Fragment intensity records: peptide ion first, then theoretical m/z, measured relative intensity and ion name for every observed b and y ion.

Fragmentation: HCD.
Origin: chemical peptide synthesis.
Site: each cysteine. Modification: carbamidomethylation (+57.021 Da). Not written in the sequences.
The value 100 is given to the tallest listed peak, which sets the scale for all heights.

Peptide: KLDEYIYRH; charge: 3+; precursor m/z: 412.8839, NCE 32
156.077 | 24 y1
238.124 | 5 y3^2
242.186 | 2 b2
294.666 | 4 y4^2
312.178 | 13 y2
357.213 | 5 b3
376.198 | 4 y5^2
440.719 | 1 y6^2
475.241 | 100 y3
486.256 | 10 b4
498.233 | 5 y7^2
554.775 | 3 y8^2
588.325 | 40 y4
649.319 | 9 b5
751.389 | 18 y5
880.431 | 9 y6
995.458 | 12 y7

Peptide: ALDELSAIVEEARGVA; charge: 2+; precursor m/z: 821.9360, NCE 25
185.128 | 30 b2
402.246 | 10 y4
429.198 | 43 b4
473.283 | 14 y5
542.282 | 28 b5
602.326 | 21 y6
629.314 | 27 b6
699.367 | 10 b13^2
700.351 | 37 b7
727.878 | 18 b14^2
731.368 | 64 y7
777.412 | 46 b15^2
786.417 | 20 y15^2
813.435 | 47 b8
830.437 | 100 y8
912.504 | 17 b9
943.521 | 58 y9
1014.558 | 46 y10
1101.590 | 95 y11
1214.674 | 64 y12
1458.743 | 34 y14

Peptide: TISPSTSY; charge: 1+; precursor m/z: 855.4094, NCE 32
182.081 | 10 y1
215.139 | 17 b2
269.113 | 24 y2
302.171 | 13 b3
370.161 | 19 y3
399.224 | 3 b4
457.193 | 8 y4
486.256 | 2 b5
554.246 | 100 y5
641.278 | 40 y6

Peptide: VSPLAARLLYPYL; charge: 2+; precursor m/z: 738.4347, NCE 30
132.102 | 3 y1
187.108 | 7 b2
284.160 | 2 b3
295.165 | 24 y2
392.218 | 100 y3
397.245 | 2 b4
404.756 | 1 b8^2
461.298 | 2 b9^2
468.282 | 2 b5
542.829 | 3 b10^2
555.281 | 39 y4
591.356 | 4 b11^2
645.384 | 6 y11^2
695.420 | 5 b7
808.504 | 6 b8
921.588 | 50 b9
937.551 | 4 y7
1008.588 | 11 y8
1079.625 | 19 y9
1084.651 | 86 b10
1192.709 | 6 y10
1289.762 | 12 y11
1344.767 | 2 b12
1376.794 | 2 y12

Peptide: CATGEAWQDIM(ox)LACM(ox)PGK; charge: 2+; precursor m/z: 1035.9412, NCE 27
232.075 | 23 b2
301.187 | 100 y3
333.123 | 40 b3
390.144 | 8 b4
448.222 | 38 y4
519.187 | 32 b5
590.224 | 36 b6
608.253 | 44 y5
679.290 | 42 y6
776.303 | 23 b7
792.374 | 29 y7
904.362 | 9 b8
920.407 | 7 y16^2
939.410 | 53 y8
1019.389 | 7 b9
1052.494 | 27 y9
1132.473 | 11 b10
1167.521 | 76 y10
1295.579 | 72 y11
1463.629 | 9 b13
1481.659 | 53 y12
1552.696 | 45 y13

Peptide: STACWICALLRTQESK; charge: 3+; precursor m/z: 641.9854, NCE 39
147.113 | 62 y1
189.087 | 42 b2
234.145 | 54 y2
246.127 | 6 y4^2
363.187 | 7 y3
491.246 | 6 y4
523.304 | 9 y9^2
592.294 | 14 y5
603.319 | 47 y10^2
659.861 | 28 y11^2
748.395 | 28 y6
752.901 | 14 y12^2
832.916 | 9 y13^2
861.479 | 36 y7
974.563 | 37 y8
1045.600 | 49 y9
1205.631 | 100 y10
1318.715 | 38 y11
1504.794 | 7 y12

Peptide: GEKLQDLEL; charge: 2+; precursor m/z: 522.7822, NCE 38
132.102 | 100 y1
187.071 | 13 b2
261.145 | 5 y2
278.658 | 2 b5^2
315.166 | 12 b3
336.172 | 4 b6^2
428.250 | 42 b4
494.271 | 4 y8^2
556.309 | 17 b5
671.336 | 69 b6
858.493 | 3 y7
913.463 | 2 b8

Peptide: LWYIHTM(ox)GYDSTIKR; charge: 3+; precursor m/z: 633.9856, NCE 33
175.119 | 43 y1
300.171 | 56 b2
302.692 | 12 y5^2
303.214 | 7 y2
416.298 | 5 y3
463.234 | 11 b3
517.346 | 9 y4
594.290 | 9 y10^2
604.378 | 37 y5
662.819 | 95 y11^2
800.893 | 100 y13^2
893.933 | 51 y14^2
939.489 | 33 y8
1086.525 | 16 y9
1187.573 | 25 y10
1324.631 | 7 y11

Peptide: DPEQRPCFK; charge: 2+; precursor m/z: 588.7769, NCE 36
147.113 | 16 y1
213.087 | 10 b2
294.181 | 12 y2
342.130 | 7 b3
418.216 | 11 y6^2
454.212 | 4 y3
470.188 | 2 b4
482.737 | 6 y7^2
531.263 | 100 y8^2
551.265 | 19 y4
626.289 | 5 b5
707.366 | 17 y5
835.424 | 38 y6
883.373 | 4 b7
964.467 | 38 y7
1030.441 | 2 b8
1061.520 | 2 y8